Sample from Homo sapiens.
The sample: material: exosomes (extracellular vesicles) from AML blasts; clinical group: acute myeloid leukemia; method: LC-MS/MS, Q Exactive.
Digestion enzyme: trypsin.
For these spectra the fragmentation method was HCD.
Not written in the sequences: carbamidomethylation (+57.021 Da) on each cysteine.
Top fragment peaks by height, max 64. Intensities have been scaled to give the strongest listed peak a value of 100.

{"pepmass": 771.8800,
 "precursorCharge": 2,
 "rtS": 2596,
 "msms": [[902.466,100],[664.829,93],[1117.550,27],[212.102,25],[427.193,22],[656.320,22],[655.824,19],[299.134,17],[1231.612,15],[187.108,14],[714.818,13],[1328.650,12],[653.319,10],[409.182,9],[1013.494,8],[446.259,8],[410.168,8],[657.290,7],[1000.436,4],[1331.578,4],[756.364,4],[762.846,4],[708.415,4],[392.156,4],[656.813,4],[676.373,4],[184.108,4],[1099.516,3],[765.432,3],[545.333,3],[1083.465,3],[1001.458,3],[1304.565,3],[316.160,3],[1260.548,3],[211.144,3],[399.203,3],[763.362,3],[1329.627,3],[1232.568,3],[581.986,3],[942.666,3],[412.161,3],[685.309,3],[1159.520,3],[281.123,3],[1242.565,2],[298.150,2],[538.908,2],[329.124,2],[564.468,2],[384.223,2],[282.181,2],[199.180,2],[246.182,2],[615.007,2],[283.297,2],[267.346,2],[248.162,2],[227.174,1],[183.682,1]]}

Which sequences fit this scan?
DVPNSQPEMVEAVK
ID confidence: 99%
Alternative assignments: none

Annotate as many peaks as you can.
int(PN-CO) at 184.108 | a2 at 187.108 | int(PN) at 212.102 | y2 at 246.182 | int(PNS-H2O) at 281.123 | int(PNS) at 299.134 | int(PNSQ) at 427.193 | y4 at 446.259 | y5 at 545.333 | y12-H2O(2+) at 655.824 | y12-NH3(2+) at 656.320 | int(PEMVEA) at 657.290 | y12(2+) at 664.829 | y6 at 676.373 | parent-NH3(2+) at 763.362 | y8 at 902.466 | y9-NH3 at 1013.494 | y10 at 1117.550 | y11 at 1231.612 | y12 at 1328.650